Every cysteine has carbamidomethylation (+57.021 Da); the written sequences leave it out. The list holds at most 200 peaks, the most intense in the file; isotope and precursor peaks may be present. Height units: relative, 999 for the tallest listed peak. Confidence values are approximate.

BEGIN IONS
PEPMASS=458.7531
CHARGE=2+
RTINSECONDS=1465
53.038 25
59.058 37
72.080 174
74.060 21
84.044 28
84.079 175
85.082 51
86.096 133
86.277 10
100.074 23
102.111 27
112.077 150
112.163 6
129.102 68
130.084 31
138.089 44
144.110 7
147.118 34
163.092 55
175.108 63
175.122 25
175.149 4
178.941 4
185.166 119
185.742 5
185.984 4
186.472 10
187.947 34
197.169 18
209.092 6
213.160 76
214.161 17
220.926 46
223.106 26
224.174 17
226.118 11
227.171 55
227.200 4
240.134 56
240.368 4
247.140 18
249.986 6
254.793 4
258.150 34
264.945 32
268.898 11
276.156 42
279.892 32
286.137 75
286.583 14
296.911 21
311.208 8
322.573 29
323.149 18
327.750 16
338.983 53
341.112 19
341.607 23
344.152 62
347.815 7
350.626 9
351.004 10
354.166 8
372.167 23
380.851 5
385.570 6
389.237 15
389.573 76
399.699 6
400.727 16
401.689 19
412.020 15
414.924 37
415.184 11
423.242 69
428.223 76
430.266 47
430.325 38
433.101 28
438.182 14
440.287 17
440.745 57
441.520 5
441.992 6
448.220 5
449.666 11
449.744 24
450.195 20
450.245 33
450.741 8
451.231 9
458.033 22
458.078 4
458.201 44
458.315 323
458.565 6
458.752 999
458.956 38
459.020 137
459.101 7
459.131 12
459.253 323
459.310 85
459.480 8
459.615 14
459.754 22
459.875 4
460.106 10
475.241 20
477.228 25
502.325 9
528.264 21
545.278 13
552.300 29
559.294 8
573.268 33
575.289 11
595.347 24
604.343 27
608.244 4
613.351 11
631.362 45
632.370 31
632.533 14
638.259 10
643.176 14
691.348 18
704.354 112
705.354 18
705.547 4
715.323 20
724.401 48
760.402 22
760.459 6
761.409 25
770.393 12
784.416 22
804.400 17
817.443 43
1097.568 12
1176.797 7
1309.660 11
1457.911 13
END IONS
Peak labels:
- 276.156: y2+
- 389.237: y3+
- 502.325: y4+
- 631.362: y5+
- 760.402: y6+
- 286.137: b2+
- 415.184: b3+
- 528.264: b4+
- 770.393: b6+
- 130.084: y1-NH3+
- 613.351: y5-H2O+
- 129.102: a1+
- 258.150: a2+
- 449.744: p-H2O++
- 450.245: p-NH3++
- 458.752: p++
- 84.044: immonium E-H2O
- 84.079: immonium K-NH3
- 86.096: immonium L/I
- 632.370: y5+ iso1
Top candidate: K[Formyl]EELLEK
Probability correct: 70%
Other candidates: [Formyl]-KEELLEK, 5%; anything else, 25%
Localization is not certain.
Neutral mass: 915.492 Da

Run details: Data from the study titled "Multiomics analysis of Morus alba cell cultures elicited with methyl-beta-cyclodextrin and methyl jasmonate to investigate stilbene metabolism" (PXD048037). Origin (species): Morus alba. Experimental condition: material: suspension culture cells; extract: total protein, phenol extraction, tryptic digest. Peptides were generated by digestion with trypsin. The peptide ions were fragmented by CID; the mass spectrometer was 6550 iFunnel Q-TOF LC/MS.